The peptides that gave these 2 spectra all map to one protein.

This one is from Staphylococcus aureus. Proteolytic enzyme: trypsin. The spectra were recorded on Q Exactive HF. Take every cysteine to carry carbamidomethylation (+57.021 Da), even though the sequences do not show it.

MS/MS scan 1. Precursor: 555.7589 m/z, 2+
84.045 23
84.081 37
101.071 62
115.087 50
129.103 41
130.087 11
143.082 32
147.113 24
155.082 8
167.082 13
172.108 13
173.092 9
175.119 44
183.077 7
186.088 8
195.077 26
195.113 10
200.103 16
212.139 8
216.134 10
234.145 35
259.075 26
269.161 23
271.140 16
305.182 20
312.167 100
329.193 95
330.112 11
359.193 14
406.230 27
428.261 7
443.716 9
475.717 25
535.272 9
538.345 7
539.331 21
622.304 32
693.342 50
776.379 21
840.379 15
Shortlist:
1) AAQM(+15.99)ASETASK, 99%
What each peak is:
147.113,y1
234.145,y2
305.182,y3
406.230,y4
535.272,y5
622.304,y6
693.342,y7
840.379,y8
143.082,b2
271.140,b3
129.103,y1-H2O
130.087,y1-NH3
216.134,y2-H2O
776.379,y8-CH4SO
475.717,y9-H2O++
115.087,a2
84.045,imm. E-H2O
84.081,imm. K-NH3
101.071,imm. Q

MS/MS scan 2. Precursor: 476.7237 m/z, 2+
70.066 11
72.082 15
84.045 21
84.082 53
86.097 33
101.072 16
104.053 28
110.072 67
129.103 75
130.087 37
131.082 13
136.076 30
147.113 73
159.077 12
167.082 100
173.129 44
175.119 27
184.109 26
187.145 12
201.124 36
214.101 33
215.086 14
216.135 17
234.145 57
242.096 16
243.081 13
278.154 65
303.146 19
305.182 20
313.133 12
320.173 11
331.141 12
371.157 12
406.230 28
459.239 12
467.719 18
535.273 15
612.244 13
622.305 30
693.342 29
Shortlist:
1) QMASETASK, 99%
What each peak is:
147.113,y1
234.145,y2
305.182,y3
406.230,y4
535.273,y5
622.305,y6
693.342,y7
331.141,b3
129.103,y1-H2O
130.087,y1-NH3
216.135,y2-H2O
242.096,b2-H2O
243.081,b2-NH3
313.133,b3-H2O
101.072,a1
303.146,a3
467.719,prec-H2O++
84.045,imm. E-H2O
84.082,imm. K-NH3
104.053,imm. M

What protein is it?
Small ribosomal subunit protein uS11 (rpsK, P66356).

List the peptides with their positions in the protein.
AAQMASETASK (62-72), QMASETASK (64-72).

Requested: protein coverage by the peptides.
Coverage 9% (11/129 residues).